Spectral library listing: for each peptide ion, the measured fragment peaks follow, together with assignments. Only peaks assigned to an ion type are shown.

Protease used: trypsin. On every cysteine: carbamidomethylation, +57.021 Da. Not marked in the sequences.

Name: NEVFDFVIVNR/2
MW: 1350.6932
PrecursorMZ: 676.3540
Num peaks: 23
102.055 222 imm. E
120.081 478 imm. F
158.092 36 y1-17
175.119 152 y1
216.098 454 a2
219.149 67 int(VF-28)
226.082 313 b2-18
244.093 999 b2
247.144 29 int(VF)
263.103 80 int(FD)
272.135 36 y2-17
289.162 95 y2
326.134 68 b3-17
343.161 500 b3
362.171 87 int(VFD)
388.229 133 y3
501.313 266 y4
509.235 33 int(VFDF)
600.382 202 y5
747.453 324 y6
862.477 365 y7
1009.546 811 y8
1108.609 271 y9
Est. probability: 99%

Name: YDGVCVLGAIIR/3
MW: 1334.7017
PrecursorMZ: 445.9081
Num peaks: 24
133.043 162 imm. C(cam)
136.076 253 imm. Y
158.093 27 y1-17
171.113 24 int(LG)
175.119 224 y1
232.111 77 int(VC-28)
242.150 155 int(LGA)
251.103 28 a2
260.107 53 int(VC)
271.177 129 y2-17
279.097 59 b2
288.203 126 y2
317.129 26 int(GVC)
336.120 147 b3
401.287 137 y3
407.193 113 a4
432.154 25 int(DGVC)
435.187 75 b4
472.321 90 y4
529.346 999 y5
567.223 48 a5
595.216 58 b5
642.431 267 y6
694.285 47 b6
Est. probability: 99%

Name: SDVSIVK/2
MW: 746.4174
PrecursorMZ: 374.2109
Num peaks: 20
84.083 75 imm. K-17
86.095 150 imm. L/I
129.100 233 y1-18
130.089 233 y1-17
147.115 308 y1
175.065 308 a2
201.122 233 int(SI)
203.062 533 b2
246.179 233 y2
282.174 150 int(VSI-18)
300.187 150 int(VSI)
359.266 308 y3
365.708 150 precursor-17(2+)
446.292 616 y4
484.238 150 b5-18
545.377 999 y5
583.303 150 b6-18
642.397 150 y6-18
660.385 308 y6
661.397 150 y6 isotope
Est. probability: 90%

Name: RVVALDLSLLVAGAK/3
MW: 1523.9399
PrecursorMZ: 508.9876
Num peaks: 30
120.081 213 b2-17(2+)
129.102 227 y1-18
130.086 102 y1-17
147.113 204 y1
185.166 33 int(LV-28)
199.180 33 int(LL-28)
201.123 160 y2-17
213.159 29 int(LV)
218.150 97 y2
227.175 34 int(LL)
228.133 36 int(VAG)
229.118 73 int(LD)
275.171 197 y3
314.208 33 int(LSL)
346.208 400 y4
355.244 78 b3
398.286 32 a4
426.281 222 b4
445.277 370 y5
511.368 36 a5
539.365 131 b5
558.361 444 y6
654.393 999 b6
671.447 183 y7
758.478 251 y8
767.471 104 b7
836.502 197 b8-18
837.493 100 b8-18 isotope
854.511 139 b8
967.593 73 b9
Est. probability: 99%